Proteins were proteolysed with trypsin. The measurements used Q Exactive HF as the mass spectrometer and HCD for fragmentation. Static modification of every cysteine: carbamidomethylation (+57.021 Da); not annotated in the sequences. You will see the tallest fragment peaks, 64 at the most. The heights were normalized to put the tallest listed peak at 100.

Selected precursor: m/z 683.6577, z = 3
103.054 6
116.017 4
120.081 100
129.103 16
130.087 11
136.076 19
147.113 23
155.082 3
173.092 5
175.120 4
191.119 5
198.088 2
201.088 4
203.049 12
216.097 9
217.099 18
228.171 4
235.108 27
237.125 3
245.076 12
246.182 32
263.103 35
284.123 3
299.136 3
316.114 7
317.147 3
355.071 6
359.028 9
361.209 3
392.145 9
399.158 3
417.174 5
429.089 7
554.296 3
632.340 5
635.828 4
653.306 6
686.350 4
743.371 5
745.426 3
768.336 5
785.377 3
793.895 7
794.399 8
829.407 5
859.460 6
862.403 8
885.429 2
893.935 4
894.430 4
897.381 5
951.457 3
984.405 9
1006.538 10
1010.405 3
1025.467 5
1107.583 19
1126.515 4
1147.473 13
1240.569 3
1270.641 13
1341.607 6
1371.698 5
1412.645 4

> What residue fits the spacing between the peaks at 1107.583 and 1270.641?
Observed 163.058, residue mass 163.063, matched to tyrosine (Y).

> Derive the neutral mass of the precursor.
Take the m/z, subtract 1.00728, multiply what remains by 3, and you get 2047.951 Da.

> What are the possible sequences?
FDEATNTYTFNLRDDVK, probability 0.99

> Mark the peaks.
120.081 immonium F, 129.103 y1-H2O, 130.087 y1-NH3, 136.076 immonium Y, 147.113 y1, 155.082 internal AT-H2O, 173.092 internal AT, 198.088 internal TN-H2O, 201.088 internal EA, 216.097 internal TN, 228.171 y2-H2O, 235.108 a2, 245.076 internal DE, 246.182 y2, 263.103 b2, 299.136 internal TNT-H2O, 316.114 internal DEA, 317.147 internal TNT, 361.209 y3, 392.145 b3, 554.296 y9 2+, 632.340 y5, 635.828 y10 2+, 686.350 y11 2+, 743.371 y12 2+, 745.426 y6, 785.377 y13-NH3 2+, 793.895 y13 2+, 794.399 y13 2+ isotope, 829.407 y14 2+, 859.460 y7, 885.429 y15-NH3 2+, 893.935 y15 2+, 894.430 y15 2+ isotope, 951.457 y16 2+, 1006.538 y8, 1107.583 y9, 1270.641 y10, 1371.698 y11